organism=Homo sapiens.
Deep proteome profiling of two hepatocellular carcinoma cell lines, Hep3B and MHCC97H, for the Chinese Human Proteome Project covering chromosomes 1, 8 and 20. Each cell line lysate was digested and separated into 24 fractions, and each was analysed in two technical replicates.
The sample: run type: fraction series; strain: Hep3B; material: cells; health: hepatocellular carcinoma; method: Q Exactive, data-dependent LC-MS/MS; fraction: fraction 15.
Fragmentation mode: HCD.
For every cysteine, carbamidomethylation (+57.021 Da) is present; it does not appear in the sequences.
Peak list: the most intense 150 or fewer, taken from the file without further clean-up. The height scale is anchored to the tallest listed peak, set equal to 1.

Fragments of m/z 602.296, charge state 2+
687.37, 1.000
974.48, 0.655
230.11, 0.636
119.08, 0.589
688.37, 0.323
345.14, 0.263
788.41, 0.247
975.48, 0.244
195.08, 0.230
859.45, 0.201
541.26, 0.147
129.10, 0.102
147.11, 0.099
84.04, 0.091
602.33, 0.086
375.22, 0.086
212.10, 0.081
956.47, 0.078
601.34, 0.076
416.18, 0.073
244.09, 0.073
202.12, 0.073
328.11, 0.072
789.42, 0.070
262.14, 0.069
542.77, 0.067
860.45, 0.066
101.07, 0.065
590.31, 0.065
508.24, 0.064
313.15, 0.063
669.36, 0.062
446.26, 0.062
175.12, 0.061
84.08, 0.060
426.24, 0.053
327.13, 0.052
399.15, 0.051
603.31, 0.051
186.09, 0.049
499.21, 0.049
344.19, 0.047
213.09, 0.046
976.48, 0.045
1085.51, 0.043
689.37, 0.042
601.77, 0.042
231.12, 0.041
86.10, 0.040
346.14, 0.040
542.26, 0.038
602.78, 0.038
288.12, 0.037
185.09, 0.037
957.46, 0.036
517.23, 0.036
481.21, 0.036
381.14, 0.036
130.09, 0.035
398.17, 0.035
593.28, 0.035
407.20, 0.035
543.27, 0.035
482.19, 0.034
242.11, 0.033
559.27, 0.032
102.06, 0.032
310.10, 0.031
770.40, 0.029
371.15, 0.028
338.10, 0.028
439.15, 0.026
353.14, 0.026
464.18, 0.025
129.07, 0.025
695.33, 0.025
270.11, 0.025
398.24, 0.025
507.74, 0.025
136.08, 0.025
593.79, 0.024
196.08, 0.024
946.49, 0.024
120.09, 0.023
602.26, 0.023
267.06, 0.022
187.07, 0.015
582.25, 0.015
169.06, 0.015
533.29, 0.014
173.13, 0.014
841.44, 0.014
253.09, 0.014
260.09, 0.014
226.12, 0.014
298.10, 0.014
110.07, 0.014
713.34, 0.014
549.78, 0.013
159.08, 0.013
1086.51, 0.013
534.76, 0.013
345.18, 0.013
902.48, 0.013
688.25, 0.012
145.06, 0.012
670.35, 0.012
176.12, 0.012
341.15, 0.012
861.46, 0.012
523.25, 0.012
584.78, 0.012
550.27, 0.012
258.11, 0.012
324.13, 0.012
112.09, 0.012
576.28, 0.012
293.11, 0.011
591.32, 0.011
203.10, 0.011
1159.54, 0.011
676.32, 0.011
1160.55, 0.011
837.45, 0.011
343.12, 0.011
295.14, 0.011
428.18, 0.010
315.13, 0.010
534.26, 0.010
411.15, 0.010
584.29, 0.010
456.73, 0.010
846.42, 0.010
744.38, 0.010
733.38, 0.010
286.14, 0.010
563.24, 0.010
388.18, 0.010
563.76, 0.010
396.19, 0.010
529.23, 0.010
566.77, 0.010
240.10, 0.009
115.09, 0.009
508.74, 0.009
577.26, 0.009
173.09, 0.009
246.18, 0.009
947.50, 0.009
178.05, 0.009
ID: TQDATPGSALDK (prob. 99%)
PTMs: none
Theoretical neutral mass: 1202.5779 Da
Bond coverage: 10 of 11
Species: Homo sapiens
Measured neutral mass: 1202.577 Da
Residues the ladder does not order: T1-Q2
Annotated peaks:
mz,ion
84.04,imm(Q-NH3)
84.08,imm(K-NH3)
86.10,imm(L/I)
101.07,imm(Q)
129.10,y1-H2O
130.09,y1-NH3
145.06,int(GS)
147.11,y1
159.08,int(SA)
173.09,int(AT)
187.07,int(DA)
202.12,a2
212.10,b2-H2O
213.09,b2-NH3
230.11,b2
231.12,b2 iso1
242.11,int(PGS)
244.09,int(QD)
262.14,y2
270.11,int(DAT-H2O)
288.12,int(DAT)
313.15,int(PGSA)
315.13,int(QDA)
327.13,b3-H2O
328.11,b3-NH3
344.19,y7++
345.14,b3
346.14,b3 iso1
375.22,y3
388.18,a4
398.17,b4-H2O
399.15,b4-NH3
416.18,b4
426.24,int(PGSAL)
446.26,y4
499.21,b5-H2O
517.23,b5
533.29,y5
541.26,int(PGSALD)
542.26,int(PGSALD) iso1
542.77,y11-H2O++
543.27,y11-H2O++ iso1
590.31,y6
591.32,y6 iso1
669.36,y7-H2O
687.37,y7
688.37,y7 iso1
689.37,y7 iso2
788.41,y8
789.42,y8 iso1
841.44,y9-H2O
859.45,y9
860.45,y9 iso1
861.46,y9 iso2
956.47,y10-H2O
957.46,y10-H2O iso1
974.48,y10
975.48,y10 iso1
976.48,y10 iso2
1085.51,y11-NH3
1086.51,y11-NH3 iso1